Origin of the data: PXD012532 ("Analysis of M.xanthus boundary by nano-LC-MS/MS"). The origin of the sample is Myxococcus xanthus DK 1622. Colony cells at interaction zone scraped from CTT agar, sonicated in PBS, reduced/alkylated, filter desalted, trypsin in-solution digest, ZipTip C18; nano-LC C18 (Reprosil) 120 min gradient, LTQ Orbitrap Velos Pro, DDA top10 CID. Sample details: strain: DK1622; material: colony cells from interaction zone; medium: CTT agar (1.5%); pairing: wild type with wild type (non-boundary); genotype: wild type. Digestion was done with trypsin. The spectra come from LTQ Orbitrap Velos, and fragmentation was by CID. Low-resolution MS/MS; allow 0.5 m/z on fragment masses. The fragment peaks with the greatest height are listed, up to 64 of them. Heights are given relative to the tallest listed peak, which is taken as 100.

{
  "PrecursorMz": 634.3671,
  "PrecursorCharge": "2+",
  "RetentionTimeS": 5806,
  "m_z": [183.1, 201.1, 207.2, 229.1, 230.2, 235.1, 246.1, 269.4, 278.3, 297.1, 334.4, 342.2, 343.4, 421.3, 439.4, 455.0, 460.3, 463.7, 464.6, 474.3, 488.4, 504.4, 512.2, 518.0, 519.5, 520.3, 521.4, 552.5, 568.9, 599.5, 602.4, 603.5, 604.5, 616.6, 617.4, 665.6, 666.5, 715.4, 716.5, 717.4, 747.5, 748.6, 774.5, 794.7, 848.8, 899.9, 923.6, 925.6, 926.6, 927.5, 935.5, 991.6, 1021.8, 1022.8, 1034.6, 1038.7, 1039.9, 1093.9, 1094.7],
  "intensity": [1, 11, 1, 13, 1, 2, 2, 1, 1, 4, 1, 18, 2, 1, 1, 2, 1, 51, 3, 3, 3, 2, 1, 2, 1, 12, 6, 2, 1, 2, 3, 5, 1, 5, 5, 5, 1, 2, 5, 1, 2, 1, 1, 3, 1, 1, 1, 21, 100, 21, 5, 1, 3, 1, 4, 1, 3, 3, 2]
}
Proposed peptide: DLLPILEQ[Deamidated]VAR (secure)
Monoisotopic mass: 1266.7184 Da
Precursor error: +1.0 ppm
Backbone bonds with an ion: 6 of 10
Organism: Myxococcus xanthus
Order taken from the database: D1-L2, P4-I5, Q8-A10
Labelled peaks:
* 201.1 = a2
* 229.1 = b2
* 342.2 = b3
* 463.7 = y8++
* 474.3 = y4
* 520.3 = y9++
* 552.5 = b5
* 603.5 = y5
* 604.5 = y5 isotope
* 665.6 = b6
* 666.5 = b6 isotope
* 716.5 = y6
* 717.4 = y6 isotope
* 794.7 = b7
* 926.6 = y8
* 927.5 = y8 isotope
* 1021.8 = y9-H2O
* 1039.9 = y9
* 1093.9 = b10
* 1094.7 = b10 isotope